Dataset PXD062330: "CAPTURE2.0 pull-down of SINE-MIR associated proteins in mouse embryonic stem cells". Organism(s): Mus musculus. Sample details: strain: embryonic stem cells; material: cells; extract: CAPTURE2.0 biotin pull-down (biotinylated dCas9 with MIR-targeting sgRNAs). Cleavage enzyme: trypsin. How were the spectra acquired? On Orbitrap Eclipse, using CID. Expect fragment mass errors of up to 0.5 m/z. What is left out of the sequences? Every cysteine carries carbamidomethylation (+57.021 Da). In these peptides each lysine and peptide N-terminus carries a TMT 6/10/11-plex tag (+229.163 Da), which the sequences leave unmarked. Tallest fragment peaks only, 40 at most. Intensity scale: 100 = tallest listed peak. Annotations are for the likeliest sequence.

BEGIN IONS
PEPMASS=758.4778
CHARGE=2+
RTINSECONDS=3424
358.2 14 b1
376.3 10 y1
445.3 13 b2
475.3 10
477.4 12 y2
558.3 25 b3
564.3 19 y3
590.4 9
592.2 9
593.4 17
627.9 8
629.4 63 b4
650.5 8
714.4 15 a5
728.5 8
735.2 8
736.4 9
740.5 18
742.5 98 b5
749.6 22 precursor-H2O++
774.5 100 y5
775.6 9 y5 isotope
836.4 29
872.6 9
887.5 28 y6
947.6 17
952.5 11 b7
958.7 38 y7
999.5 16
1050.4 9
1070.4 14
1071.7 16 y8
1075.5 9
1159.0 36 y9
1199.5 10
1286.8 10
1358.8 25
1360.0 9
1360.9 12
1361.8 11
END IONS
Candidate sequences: {"QSLALPLSTK": "firm, 99%"}
Backbone bonds with an ion: 8 of 9; Protein's organism: Mus musculus; Residues the ladder does not order: P6-L7